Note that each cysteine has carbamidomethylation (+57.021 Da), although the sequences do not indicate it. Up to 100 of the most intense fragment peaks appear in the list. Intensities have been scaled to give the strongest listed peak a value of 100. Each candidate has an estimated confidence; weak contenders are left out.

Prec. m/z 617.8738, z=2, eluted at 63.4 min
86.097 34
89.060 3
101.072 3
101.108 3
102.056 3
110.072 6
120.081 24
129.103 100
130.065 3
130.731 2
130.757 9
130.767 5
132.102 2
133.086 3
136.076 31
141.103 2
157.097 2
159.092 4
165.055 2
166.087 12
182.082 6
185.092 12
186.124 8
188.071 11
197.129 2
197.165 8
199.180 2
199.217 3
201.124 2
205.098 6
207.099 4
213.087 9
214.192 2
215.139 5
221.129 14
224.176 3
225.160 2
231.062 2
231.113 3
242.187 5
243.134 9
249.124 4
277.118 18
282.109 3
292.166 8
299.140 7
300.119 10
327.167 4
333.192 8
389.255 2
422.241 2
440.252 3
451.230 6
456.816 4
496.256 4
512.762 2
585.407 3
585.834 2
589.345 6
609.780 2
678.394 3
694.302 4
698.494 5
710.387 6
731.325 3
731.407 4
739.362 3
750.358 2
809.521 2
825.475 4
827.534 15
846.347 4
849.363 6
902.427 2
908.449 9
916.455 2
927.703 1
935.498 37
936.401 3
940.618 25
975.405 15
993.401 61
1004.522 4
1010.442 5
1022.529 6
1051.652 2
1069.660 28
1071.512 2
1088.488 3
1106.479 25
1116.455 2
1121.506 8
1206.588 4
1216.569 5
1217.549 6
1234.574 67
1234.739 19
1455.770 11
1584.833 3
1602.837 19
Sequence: KKKTVIEIEF, 0.99
Calculated monoisotopic mass: 1233.7333 Da
Peak assignments: 86.097 -> imm. L/I, 101.108 -> a1+, 102.056 -> imm. E, 120.081 -> imm. F, 166.087 -> y1+, 277.118 -> y2-H2O+, 585.407 -> b5+, 698.494 -> b6+, 809.521 -> b7-H2O+, 827.534 -> b7+, 940.618 -> b8+, 1051.652 -> b9-H2O+, 1069.660 -> b9+, 1234.739 -> prec+
Further peaks fit a co-eluting peptide: DPSPQTIYKW (2+), giving 205.098 -> y1+, 213.087 -> b2+, 300.119 -> b3+, 333.192 -> y2+, 496.256 -> y3+, 710.387 -> y5+, 739.362 -> b7+, 902.427 -> b8+, 935.498 -> y7+, 1022.529 -> y8+

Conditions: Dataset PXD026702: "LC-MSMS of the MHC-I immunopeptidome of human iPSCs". Source species: Homo sapiens. The study profiles MHC class I-presented peptides of human induced pluripotent stem cells to find pluripotency-associated peptides that could serve as shared tumor-specific antigens. Three iPSC lines were analysed either untreated or after interferon gamma treatment to raise MHC-I levels, each in two technical injections. Enzyme field: none; sample not digested. Analysis was carried out on Q Exactive HF.